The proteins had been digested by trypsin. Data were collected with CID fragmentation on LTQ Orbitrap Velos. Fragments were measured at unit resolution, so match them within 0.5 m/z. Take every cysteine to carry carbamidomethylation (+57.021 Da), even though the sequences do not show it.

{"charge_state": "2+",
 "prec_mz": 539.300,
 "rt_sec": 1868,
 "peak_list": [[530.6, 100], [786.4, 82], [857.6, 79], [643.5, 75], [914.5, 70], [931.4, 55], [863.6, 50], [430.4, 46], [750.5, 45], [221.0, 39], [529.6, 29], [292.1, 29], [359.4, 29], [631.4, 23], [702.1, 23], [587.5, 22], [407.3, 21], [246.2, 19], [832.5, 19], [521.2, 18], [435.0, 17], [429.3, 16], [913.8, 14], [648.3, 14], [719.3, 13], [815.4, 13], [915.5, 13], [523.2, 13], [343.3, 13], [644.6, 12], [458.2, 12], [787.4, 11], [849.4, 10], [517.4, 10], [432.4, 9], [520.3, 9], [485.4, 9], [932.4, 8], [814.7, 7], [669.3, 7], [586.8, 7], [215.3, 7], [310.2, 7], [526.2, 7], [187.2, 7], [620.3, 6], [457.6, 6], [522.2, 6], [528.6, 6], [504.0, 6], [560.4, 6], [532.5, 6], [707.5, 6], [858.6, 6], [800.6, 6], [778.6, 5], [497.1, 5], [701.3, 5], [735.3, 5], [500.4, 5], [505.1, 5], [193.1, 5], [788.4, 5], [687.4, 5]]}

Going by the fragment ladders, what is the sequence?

The precursor ion at m/z 539.300 carries charge 2+, so its neutral mass is 1076.585 Da.

Here is the y series, read from the C-terminus and starting from water plus a proton (19.018):
y2 246.2: +227.2 = a gap that could be A + R, or K/Q + V, or L/I + N
y3 359.4: +113.2 = L/I
y4 430.4: +71.0 = A
y6 643.5: +213.1 = a gap that could be G + R, or N + V
y ion 786.4: +142.9 = an open gap
y ion 857.6: +71.2 = A
y ion 914.5: +56.9 = G
The whole peptide (MH+) lies 163.1 above the last y ion, matching Y

The b series goes from the N-terminus, and its starting value is a proton (1.007):
b2 221.0: +220.0 = a gap that could be G + Y
b3 292.1: +71.1 = A
b ion 435.0: +142.9 = an open gap
b ion 648.3: +213.3 = a gap that could be G + R, or N + V
b ion 719.3: +71.0 = A
b ion 832.5: +113.2 = L/I
b ion 931.4: +98.9 = V
Last b ion to whole peptide (MH+, less water): 128.2 = K/Q

The steps fix YGA<gap 142.9><gap 213.3>ALV(K/Q), where a mass stands for residues that they leave open. I and L are not distinguished.

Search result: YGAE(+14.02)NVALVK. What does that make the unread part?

The gap of 142.9 is E(+14.02), calculated 143.058.
The gap of 213.3 is NV, calculated 213.111.
Its calculated mass is 1076.587 Da, and the precursor gives 1076.585.

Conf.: 0.90
Fragment matches: 246.2 y2 | 359.4 y3 | 430.4 y4 | 643.5 y6 | 786.4 y7 | 857.6 y8 | 429.3 y8²⁺ | 914.5 y9 | 221.0 b2 | 292.1 b3 | 435.0 b4 | 648.3 b6 | 719.3 b7 | 832.5 b8 | 931.4 b9 | 631.4 b6-NH3 | 701.3 b7-H2O | 815.4 b8-NH3 | 193.1 a2 | 407.3 a4 | 620.3 a6 | 530.6 precursor-H2O²⁺ | 644.6 y6 isotope | 787.4 y7 isotope | 858.6 y8 isotope | 915.5 y9 isotope | 932.4 b9 isotope